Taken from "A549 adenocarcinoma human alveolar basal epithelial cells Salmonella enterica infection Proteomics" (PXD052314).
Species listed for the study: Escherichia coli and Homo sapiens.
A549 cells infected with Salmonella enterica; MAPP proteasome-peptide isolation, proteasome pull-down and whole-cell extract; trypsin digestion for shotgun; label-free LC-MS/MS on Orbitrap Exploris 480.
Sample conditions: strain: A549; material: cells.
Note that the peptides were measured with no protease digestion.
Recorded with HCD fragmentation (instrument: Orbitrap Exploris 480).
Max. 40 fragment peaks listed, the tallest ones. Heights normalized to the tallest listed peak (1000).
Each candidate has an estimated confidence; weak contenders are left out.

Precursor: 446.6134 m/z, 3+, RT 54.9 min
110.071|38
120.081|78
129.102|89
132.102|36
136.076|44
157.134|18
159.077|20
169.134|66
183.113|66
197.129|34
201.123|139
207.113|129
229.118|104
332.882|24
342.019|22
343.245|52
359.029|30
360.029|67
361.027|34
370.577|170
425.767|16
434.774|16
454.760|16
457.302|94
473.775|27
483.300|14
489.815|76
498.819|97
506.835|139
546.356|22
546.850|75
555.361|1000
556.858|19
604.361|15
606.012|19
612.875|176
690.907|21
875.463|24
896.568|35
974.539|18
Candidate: IDPVLDRIRKL (0.99)
Modifications: none
Chemical formula: C60H108N18O16
Error: -0.5 ppm
Matched intensity: 68%
Cleavages seen: 6 of 10
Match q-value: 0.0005
Measured neutral mass: 1336.818 Da
Residues whose order the peaks leave open: L5-D6, R7-K10
Peak identities:
110.071|38 = unassigned
120.081|78 = unassigned
129.102|89 = unassigned
132.102|36 = y(1)
136.076|44 = unassigned
157.134|18 = unassigned
159.077|20 = unassigned
169.134|66 = PV-CO internal
183.113|66 = unassigned
197.129|34 = PV internal
201.123|139 = a(2)
207.113|129 = unassigned
229.118|104 = b(2)
332.882|24 = unassigned
342.019|22 = unassigned
343.245|52 = y(5)²⁺
359.029|30 = unassigned
360.029|67 = unassigned
361.027|34 = unassigned
370.577|170 = y(9)³⁺
425.767|16 = unassigned
434.774|16 = unassigned
454.760|16 = unassigned
457.302|94 = y(7)²⁺
473.775|27 = unassigned
483.300|14 = unassigned
489.815|76 = unassigned
498.819|97 = unassigned
506.835|139 = y(8)²⁺
546.356|22 = y(9)-H2O²⁺
546.850|75 = y(9)-NH3²⁺
555.361|1000 = y(9)²⁺
556.858|19 = unassigned
604.361|15 = y(10)-NH3²⁺
606.012|19 = unassigned
612.875|176 = y(10)²⁺
690.907|21 = unassigned
875.463|24 = unassigned
896.568|35 = y(7)-NH3
974.539|18 = unassigned